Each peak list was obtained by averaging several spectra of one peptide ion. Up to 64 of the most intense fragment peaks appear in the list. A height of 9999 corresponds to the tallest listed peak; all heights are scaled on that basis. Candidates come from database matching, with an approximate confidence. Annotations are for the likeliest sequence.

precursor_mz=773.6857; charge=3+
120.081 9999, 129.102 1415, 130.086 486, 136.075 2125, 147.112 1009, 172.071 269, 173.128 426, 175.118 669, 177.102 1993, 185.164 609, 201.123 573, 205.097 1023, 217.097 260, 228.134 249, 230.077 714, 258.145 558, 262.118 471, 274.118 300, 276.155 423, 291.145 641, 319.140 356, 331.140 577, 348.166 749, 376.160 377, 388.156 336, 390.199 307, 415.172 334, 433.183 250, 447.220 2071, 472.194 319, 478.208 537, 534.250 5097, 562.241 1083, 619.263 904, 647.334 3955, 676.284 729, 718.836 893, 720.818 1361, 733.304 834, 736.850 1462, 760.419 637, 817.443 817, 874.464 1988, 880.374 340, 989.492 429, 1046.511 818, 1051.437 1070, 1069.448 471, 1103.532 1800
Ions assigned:
- 147.112: y(1) +K
- 276.155: y(2) +E
- 390.199: y(3) +N
- 447.220: y(4) +G
- 534.250: y(5) +S
- 647.334: y(6) +L
- 760.419: y(7) +L
- 817.443: y(8) +G
- 874.464: y(9) +G
- 989.492: y(10) +D
- 1046.511: y(11) +G
- 1103.532: y(12) +G
- 205.097: b(2) +GF
- 262.118: b(3) +G
- 319.140: b(4) +G
- 376.160: b(5) +G
- 433.183: b(6) +G
- 1069.448: b(14)
- 129.102: y(1)-18
- 130.086: y(1)-17
- 258.145: y(2)-18
- 415.172: b(6)-18
- 562.241: b(7)-18
- 619.263: b(8)-18
- 676.284: b(9)-18
- 733.304: b(10)-18
- 880.374: b(11)-18
- 1051.437: b(14)-18
- 177.102: a(2)
- 291.145: a(4)
- 348.166: a(5)
- 172.071: int(GN)
- 173.128: int(LS-28)
- 201.123: int(LS)
- 228.134: int(GGL)
- 230.077: int(GGD)
- 120.081: imm F
Peptide call: GFGGGGFGGGFGGGFGGDGGLLSGNEK - 0.99
Mods: none
Calculated monoisotopic mass: 2318.0352 Da
Source protein: Keratin, type I cytoskeletal 10 (KRT10, P13645)
Protein positions: 121-147

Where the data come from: Source species: Homo sapiens. For these spectra the fragmentation method was HCD.